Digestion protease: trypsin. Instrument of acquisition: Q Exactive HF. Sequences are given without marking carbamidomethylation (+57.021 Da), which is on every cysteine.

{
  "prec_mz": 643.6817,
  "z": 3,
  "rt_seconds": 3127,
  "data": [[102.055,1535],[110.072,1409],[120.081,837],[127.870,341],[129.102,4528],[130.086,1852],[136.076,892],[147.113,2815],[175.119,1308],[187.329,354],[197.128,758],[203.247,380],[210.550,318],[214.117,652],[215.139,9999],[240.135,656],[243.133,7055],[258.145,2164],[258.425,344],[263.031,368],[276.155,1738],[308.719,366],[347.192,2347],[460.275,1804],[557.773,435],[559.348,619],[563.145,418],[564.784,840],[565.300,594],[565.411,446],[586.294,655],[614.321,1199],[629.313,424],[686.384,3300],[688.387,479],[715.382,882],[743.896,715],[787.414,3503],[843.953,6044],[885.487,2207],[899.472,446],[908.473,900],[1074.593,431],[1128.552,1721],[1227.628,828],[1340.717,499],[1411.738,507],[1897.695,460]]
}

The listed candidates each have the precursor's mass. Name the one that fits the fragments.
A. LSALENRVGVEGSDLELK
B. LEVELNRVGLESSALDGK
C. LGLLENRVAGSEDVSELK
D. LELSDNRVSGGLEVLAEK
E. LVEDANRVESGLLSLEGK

Option D: LELSDNRVSGGLEVLAEK. Matches (b and y ions) = 2 for A, 4 for B, 2 for C, 14 for D and 2 for E.

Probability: 99%
Fragment matches: 102.055 (imm E); 129.102 (y1-18); 130.086 (y1-17); 147.113 (y1); 215.139 (a2); 243.133 (b2); 258.145 (y2-18); 276.155 (y2); 347.192 (y3); 460.275 (y4); 559.348 (y5); 564.784 (b11^2); 686.384 (y13^2); 688.387 (y6); 743.896 (y14^2); 787.414 (y15^2); 843.953 (y16^2); 899.472 (y17-18^2); 908.473 (y17^2); 1128.552 (b11)